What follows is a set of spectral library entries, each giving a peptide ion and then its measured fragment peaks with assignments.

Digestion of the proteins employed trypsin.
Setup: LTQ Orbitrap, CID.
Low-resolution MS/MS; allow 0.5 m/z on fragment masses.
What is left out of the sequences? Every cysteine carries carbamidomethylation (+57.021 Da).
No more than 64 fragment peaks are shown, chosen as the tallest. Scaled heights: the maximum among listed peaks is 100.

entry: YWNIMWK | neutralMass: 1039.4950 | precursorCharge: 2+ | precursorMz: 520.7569
mass       Rel. Int.  Annotation
--------------------------------
187.04     2
191.13     7
305.16     3
322.20     18         a2
333.23     10         y2
350.15     30         b2
464.30     17         y3 or b3
498.34     1
512.34     9
549.31     2          a4
577.40     15         y4
674.30     3          y5-17
691.49     100        y5
692.55     4          y5 M+1
708.41     4          b5
877.42     14         y6 or b6-17
894.46     4          b6
Probability: 99%